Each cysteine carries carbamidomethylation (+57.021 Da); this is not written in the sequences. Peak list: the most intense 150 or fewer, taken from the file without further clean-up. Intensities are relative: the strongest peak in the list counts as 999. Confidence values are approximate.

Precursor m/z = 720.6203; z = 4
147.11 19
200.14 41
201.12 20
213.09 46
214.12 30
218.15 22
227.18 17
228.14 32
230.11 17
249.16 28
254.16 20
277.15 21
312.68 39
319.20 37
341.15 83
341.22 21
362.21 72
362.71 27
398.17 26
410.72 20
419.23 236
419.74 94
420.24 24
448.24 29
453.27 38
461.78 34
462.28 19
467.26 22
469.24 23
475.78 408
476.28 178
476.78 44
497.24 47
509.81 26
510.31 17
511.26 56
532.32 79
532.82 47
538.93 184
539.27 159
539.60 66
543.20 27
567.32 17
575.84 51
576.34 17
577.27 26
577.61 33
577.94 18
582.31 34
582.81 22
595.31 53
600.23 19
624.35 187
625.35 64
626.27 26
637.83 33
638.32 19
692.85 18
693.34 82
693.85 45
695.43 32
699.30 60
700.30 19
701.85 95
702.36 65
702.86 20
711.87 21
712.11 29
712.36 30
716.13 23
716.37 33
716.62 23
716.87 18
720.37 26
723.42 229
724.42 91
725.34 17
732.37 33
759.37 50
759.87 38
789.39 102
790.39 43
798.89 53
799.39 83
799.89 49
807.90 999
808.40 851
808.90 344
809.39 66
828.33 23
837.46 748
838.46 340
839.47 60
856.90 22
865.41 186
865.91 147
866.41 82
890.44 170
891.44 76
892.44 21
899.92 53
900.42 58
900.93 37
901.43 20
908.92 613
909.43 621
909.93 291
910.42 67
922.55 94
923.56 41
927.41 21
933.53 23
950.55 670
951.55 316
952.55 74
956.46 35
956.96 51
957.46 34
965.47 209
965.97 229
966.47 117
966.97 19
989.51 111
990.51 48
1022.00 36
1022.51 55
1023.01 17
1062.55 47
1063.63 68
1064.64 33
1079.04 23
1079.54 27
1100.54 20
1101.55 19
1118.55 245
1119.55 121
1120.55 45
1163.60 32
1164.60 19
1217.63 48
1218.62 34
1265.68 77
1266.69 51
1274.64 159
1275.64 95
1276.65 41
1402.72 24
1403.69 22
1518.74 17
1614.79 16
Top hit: RPQELVNLLSDPDQGVEVTGHFETAK - 99%
Elemental formula: C125H199N35O43; Error: +2.1 ppm; Cleavages seen: 23 of 25; Taxon: Bos taurus; Neutral mass: 2878.452 Da; Order not shown by the fragments: R1-P2, Q3-E4
Peak annotations: 147.11 = y1, 218.15 = y2, 319.20 = y3, 448.24 = y4, 595.31 = y5, 732.37 = y6, 789.39 = y7, 890.44 = y8, 989.51 = y9, 1118.55 = y10, 1217.63 = y11, 1274.64 = y12, 637.83 = y12++, 1402.72 = y13, 701.85 = y13++, 759.37 = y14++, 1614.79 = y15, 807.90 = y15++, 538.93 = y15+++, 865.41 = y16++, 577.27 = y16+++, 908.92 = y17++, 965.47 = y18++, 1022.00 = y19++, 1079.04 = y20++, 254.16 = b2, 511.26 = b4, 624.35 = b5, 312.68 = b5++, 723.42 = b6, 362.21 = b6++, 837.46 = b7, 419.23 = b7++, 950.55 = b8, 475.78 = b8++, 1063.63 = b9, 532.32 = b9++, 575.84 = b10++, 1265.68 = b11, 200.14 = y2-H2O, 201.12 = y2-NH3, 1100.54 = y10-H2O, 692.85 = y13-H2O++, 693.34 = y13-NH3++, 798.89 = y15-H2O++, 799.39 = y15-NH3++, 856.90 = y16-NH3++, 899.92 = y17-H2O++, 956.46 = y18-H2O++, 956.96 = y18-NH3++, 410.72 = b7-NH3++, 933.53 = b8-NH3, 467.26 = b8-NH3++, 567.32 = b10-NH3++, 695.43 = a6, 922.55 = a8, 716.13 = precursor-H2O++++, 716.37 = precursor-NH3++++, 213.09 = internal DP, 214.12 = internal VN, 227.18 = internal LL, 228.14 = internal NL, 341.15 = internal PDQ, 341.22 = internal NLL, 398.17 = internal PDQG, 497.24 = internal PDQGV, 362.71 = b6++ isotope, 419.74 = b7++ isotope, 420.24 = b7++ 2nd isotope, 476.28 = b8++ isotope, 476.78 = b8++ 2nd isotope, 532.82 = b9++ isotope, 539.27 = y15+++ isotope, 539.60 = y15+++ 2nd isotope, 576.34 = b10++ isotope, 577.61 = y16+++ isotope, 577.94 = y16+++ 2nd isotope, 625.35 = b5 isotope, 702.36 = y13++ isotope, 702.86 = y13++ 2nd isotope, 716.62 = precursor-NH3++++ isotope, 716.87 = precursor-NH3++++ 2nd isotope, 724.42 = b6 isotope, 759.87 = y14++ isotope, 790.39 = y7 isotope, 799.89 = y15-NH3++ isotope, 808.40 = y15++ isotope, 808.90 = y15++ 2nd isotope, 809.39 = y15++ 3rd isotope, 838.46 = b7 isotope, 839.47 = b7 2nd isotope, 865.91 = y16++ isotope, 866.41 = y16++ 2nd isotope, 891.44 = y8 isotope, 892.44 = y8 2nd isotope, 900.42 = y17-H2O++ isotope, 909.43 = y17++ isotope, 909.93 = y17++ 2nd isotope, 910.42 = y17++ 3rd isotope, 951.55 = b8 isotope, 952.55 = b8 2nd isotope, 957.46 = y18-NH3++ isotope, 965.97 = y18++ isotope, 966.47 = y18++ 2nd isotope, 966.97 = y18++ 3rd isotope, 990.51 = y9 isotope, 1022.51 = y19++ isotope, 1023.01 = y19++ 2nd isotope, 1064.64 = b9 isotope, 1079.54 = y20++ isotope, 1101.55 = y10-H2O isotope, 1119.55 = y10 isotope, 1120.55 = y10 2nd isotope, 1218.62 = y11 isotope, 1266.69 = b11 isotope, 1275.64 = y12 isotope, 1276.65 = y12 2nd isotope

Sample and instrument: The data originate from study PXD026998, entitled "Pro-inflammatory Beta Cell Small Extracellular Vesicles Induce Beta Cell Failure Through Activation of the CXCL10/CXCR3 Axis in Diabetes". In terms of species, the sample is from Mus musculus. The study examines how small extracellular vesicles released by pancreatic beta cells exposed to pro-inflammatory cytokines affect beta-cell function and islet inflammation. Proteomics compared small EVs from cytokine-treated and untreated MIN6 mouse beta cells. Sample details: strain: MIN6; material: small extracellular vesicles from beta cells; treatment: pro-inflammatory cytokines. Digestion was done with trypsin. Instrument = Orbitrap Fusion Lumos; fragmentation = HCD.